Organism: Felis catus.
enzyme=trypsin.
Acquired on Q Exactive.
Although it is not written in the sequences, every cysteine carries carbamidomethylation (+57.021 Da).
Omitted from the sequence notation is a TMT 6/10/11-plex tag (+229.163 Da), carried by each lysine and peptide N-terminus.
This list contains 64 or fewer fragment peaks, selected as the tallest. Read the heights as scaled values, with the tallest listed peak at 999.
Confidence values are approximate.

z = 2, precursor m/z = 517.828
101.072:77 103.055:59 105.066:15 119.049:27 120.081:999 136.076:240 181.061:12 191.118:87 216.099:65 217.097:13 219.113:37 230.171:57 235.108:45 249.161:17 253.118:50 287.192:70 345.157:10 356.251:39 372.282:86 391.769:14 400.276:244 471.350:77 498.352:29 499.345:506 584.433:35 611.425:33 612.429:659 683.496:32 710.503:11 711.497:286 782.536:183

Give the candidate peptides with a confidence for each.
  GLVLVAFS (99%)

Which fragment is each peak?
253.118 [y2], 287.192 [b1], 400.276 [b2], 499.345 [b3], 612.429 [b4], 711.497 [b5], 782.536 [b6], 235.108 [y2-H2O], 372.282 [a2], 471.350 [a3], 584.433 [a4], 191.118 [internal AF-CO], 219.113 [internal AF], 120.081 [imm F], 230.171 [whole tag]

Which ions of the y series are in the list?
y2.

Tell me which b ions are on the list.
b1, b2, b3, b4, b5 and b6.

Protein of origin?
Albumin (ALB, P49064), residues 45 to 52.